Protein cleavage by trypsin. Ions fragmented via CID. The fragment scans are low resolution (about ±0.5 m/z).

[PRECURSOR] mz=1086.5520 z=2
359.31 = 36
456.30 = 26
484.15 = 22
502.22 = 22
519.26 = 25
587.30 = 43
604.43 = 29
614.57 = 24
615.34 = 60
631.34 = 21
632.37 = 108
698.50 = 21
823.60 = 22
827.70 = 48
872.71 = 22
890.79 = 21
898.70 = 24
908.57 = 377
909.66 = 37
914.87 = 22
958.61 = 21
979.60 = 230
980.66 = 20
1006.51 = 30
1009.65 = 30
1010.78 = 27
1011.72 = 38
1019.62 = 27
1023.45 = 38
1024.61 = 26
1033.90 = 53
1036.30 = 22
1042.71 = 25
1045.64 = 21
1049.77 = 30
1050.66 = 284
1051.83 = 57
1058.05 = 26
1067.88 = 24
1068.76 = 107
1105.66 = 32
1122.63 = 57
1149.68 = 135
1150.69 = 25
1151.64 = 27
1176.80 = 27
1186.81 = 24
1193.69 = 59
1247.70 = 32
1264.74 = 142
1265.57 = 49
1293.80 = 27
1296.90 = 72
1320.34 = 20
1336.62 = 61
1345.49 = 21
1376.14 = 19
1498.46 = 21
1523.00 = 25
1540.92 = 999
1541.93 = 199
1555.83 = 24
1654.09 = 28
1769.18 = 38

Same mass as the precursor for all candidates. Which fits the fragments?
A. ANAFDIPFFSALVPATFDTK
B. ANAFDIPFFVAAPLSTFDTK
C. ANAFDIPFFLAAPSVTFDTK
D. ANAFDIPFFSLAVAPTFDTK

B = ANAFDIPFFVAAPLSTFDTK. b and y ions matched to peaks: 11 for A, 17 for B, 13 for C and 11 for D.

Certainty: 0.99
Identified fragments:
1540.92 y(14)
908.57 y(8)
1050.66 y(10)
979.60 y(9)
1541.93 y(14) 13C
1264.74 b(12)
1149.68 y(11)
632.37 b(6)
1296.90 y(12)
615.34 b(6)-NH3
1193.69 b(11)
1051.83 y(10) 13C
1122.63 b(10)
1265.57 b(12) 13C
827.70 y(15)++
1023.45 b(9)
909.66 y(8) 13C
1247.70 b(12)-NH3
1105.66 b(10)-NH3
1006.51 b(9)-NH3
604.43 a(6)
1654.09 y(15)
1176.80 b(11)-NH3
1024.61 b(9) 13C
519.26 b(5)
1150.69 y(11) 13C
1523.00 y(14)-H2O
502.22 b(5)-NH3
958.61 y(17)++
698.50 y(6)
980.66 y(9) 13C